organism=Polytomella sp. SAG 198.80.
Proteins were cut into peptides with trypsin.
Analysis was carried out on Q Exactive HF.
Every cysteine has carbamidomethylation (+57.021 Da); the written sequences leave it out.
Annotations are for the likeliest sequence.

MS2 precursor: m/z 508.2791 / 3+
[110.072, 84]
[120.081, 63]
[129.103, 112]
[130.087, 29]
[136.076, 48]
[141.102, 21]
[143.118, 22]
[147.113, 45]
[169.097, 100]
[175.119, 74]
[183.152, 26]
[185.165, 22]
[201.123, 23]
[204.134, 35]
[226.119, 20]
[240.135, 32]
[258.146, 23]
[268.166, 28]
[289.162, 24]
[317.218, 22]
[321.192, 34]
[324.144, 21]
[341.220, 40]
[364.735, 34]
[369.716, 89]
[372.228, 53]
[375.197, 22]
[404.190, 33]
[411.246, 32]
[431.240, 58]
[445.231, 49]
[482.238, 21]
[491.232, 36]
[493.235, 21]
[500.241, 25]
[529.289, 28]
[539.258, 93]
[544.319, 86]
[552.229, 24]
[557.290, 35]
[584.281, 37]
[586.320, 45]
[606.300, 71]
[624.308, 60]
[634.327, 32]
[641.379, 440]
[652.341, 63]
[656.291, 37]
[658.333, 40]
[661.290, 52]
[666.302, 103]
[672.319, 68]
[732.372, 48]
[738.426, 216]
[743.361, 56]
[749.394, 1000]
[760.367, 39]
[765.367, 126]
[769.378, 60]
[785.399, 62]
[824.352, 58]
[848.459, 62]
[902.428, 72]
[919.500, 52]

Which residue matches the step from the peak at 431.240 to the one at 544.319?
They sit 113.079 apart, and that matches leucine or isoleucine (L/I) (residue mass 113.084).

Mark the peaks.
| m/z | ion |
|---|---|
| 175.12 | y1 +R |
| 431.24 | y3 +QQ |
| 544.32 | y4 +I |
| 641.38 | y5 +P |
| 321.19 | y5^2 |
| 738.43 | y6 +P |
| 369.72 | y6^2 |
| 672.32 | b6 |
| 785.40 | b7 +I |
| 201.12 | a2 |
| 268.17 | int GIP |

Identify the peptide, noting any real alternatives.
VEEKEGIPPIQQR (confidence 99%)
Probable co-eluting peptide: HTNISAHVSPCFR [z=3] - b6 624.31, y5 666.30, y6 765.37, y7 902.43